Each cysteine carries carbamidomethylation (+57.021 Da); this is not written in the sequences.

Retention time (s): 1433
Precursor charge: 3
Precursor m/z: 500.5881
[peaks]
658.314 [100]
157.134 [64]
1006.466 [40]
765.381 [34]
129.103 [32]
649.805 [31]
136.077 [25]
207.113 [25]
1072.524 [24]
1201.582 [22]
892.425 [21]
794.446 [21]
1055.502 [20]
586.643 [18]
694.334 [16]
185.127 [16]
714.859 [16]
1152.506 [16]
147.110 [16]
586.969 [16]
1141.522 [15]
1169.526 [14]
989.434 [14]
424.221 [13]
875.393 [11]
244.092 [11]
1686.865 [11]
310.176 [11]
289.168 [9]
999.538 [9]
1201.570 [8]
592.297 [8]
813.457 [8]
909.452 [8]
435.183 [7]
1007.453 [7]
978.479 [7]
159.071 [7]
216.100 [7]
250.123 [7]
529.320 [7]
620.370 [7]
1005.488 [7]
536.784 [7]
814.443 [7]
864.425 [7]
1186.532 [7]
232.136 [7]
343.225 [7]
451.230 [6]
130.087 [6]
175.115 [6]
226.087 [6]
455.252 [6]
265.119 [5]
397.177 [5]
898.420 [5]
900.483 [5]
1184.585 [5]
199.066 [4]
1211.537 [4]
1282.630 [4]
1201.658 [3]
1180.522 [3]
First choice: ALNEYDRTINYK (firm)
Mods: none; Calculated mass: 1498.7416 Da; Error: +0.6 ppm; Bond coverage: 9 of 11; From protein: Deoxyribonuclease (LOC122141485, A0A9Q9XN64); Position in protein: 63-74; Order not shown by the fragments: R7-I9
Ion assignments: y1-H2O 129.103, y1-NH3 130.087, immonium Y 136.077, y1 147.110, a2 157.134, b2 185.127, internal NE 244.092, y2 310.176, y3 424.221, y7²⁺ 455.252, y8²⁺ 536.784, y9-H2O²⁺ 592.297, y10-NH3²⁺ 649.805, y10²⁺ 658.314, y11²⁺ 714.859, y6 794.446, y8-NH3 1055.502, y8 1072.524, y9 1201.582

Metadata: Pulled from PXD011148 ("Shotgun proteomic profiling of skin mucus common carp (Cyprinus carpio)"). Organism of origin: Cyprinus carpio. Sample details: material: skin mucus; treatment: Ichthyophthirius multifiliis exposure by cohabitation; time: 9 days post-exposure; group: exposed 9 days. Enzyme used for proteolysis: trypsin. Measurements were performed with TripleTOF 5600 as the instrument.